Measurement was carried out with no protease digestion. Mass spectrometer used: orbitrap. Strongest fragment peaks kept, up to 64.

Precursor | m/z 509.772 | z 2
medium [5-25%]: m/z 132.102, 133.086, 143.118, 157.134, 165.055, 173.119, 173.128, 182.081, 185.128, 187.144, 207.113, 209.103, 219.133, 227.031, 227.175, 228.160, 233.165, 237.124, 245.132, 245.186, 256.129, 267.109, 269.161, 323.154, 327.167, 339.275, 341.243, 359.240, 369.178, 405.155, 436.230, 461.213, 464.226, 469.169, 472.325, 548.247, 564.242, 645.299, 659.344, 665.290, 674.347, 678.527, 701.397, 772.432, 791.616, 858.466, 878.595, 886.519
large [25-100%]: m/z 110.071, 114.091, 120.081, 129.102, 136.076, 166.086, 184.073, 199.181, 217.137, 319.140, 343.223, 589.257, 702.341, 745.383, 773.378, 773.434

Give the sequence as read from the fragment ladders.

For the precursor at m/z 509.772 in charge state 2+, the neutral mass is 1017.529 Da.

Reading the y ions from the C-terminus, with water plus a proton (19.018) as the start:
y1 182.081: +163.063 = Y
y2 319.140: +137.059 = H
y4 461.213: +142.073 = a gap consistent with A + A
y5 548.247: +87.034 = S
y6 645.299: +97.052 = P
Gap between the last y ion and the whole peptide (MH+): 373.24 = an open gap

Together the steps give [gap 373.24]PS[gap 142.073]HY, with each open stretch written as its mass.

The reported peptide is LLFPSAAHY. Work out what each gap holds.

373.24: LLF, 373.237 by calculation
142.073: AA, 142.074 by calculation
Calculated mass 1017.528 Da; observed 1017.529 Da.

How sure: 99%
Peak assignments: imm H (110.071), imm F (120.081), imm Y (136.076), y1 (182.081), a2 (199.181), b2 (227.175), int. PSA (256.129), y2 (319.140), y6^2 (323.154), int. PSAA (327.167), y4 (461.213), int. PSAAH (464.226), y5 (548.247), y6 (645.299)
Likely co-fragmented peptide: MLANDIARL, 2+, precursor 508.78. Ions: y1 (132.102), b2 (245.132), y3 (359.240), y4 (472.325), y6 (701.397), y7 (772.432)